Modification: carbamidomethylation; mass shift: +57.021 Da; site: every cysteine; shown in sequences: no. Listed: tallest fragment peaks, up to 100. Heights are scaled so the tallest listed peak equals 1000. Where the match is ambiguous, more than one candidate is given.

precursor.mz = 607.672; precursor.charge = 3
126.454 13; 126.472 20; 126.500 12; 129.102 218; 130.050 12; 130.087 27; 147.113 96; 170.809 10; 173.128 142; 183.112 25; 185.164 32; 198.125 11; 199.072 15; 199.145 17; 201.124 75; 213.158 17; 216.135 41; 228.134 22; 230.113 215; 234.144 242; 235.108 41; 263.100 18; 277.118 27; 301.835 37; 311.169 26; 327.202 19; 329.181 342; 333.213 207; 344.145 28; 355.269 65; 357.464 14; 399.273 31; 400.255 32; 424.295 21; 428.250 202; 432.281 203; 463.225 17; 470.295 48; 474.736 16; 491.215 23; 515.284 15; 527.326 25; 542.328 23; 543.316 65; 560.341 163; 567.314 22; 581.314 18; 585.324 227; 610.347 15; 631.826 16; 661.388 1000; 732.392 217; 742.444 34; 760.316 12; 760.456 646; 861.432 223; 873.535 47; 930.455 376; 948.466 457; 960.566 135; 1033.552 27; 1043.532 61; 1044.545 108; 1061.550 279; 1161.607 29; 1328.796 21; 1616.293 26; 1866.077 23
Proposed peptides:
#1 KLLDDFESLVTQVVSK: 99%
PTMs: none
Elemental formula: C82H137N19O27
Bond coverage: 13 of 15
Organism: Sordaria macrospora
Neutral mass: 1819.994 Da
Stretches of unproven order: K1-L3
Fragment ions: y1-H2O = 129.102, y1-NH3 = 130.087, y1 = 147.113, internal-SL-CO = 173.128, internal-SL-H2O = 183.112, internal-LV-CO = 185.164, internal-VV = 199.145, internal-SL = 201.124, internal-LV = 213.158, y2-H2O = 216.135, internal-QV = 228.134, internal-TQ = 230.113, y2 = 234.144, internal-DF-CO = 235.108, internal-DF = 263.100, internal-FE = 277.118, internal-VTQ-H2O = 311.169, internal-QVV = 327.202, internal-VTQ = 329.181, y3 = 333.213, internal-LDD = 344.145, b3 = 355.269, internal-VTQV = 428.250, y4 = 432.281, b4 = 470.295, b8++ = 474.736, internal-LDDF = 491.215, y5-H2O = 542.328, y5-NH3 = 543.316, y5 = 560.341, b5-H2O = 567.314, b5 = 585.324, y6 = 661.388, b6 = 732.392, y7-H2O = 742.444, y7 = 760.456, b7 = 861.432, y8 = 873.535, b8-H2O = 930.455, b8 = 948.466, y9 = 960.566, a9 = 1033.552, b9-H2O = 1043.532, b9 = 1061.550

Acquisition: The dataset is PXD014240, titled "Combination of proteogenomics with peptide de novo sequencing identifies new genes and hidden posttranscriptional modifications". The sample was sourced from Sordaria macrospora. Conditions of this sample: strain: R19027 (wild type); genotype: wild type; genome: PRJNA391581; material: mycelium; time: 7 days; medium: BMM liquid medium; method: trypsin digestion, pH 8. The digestion used trypsin.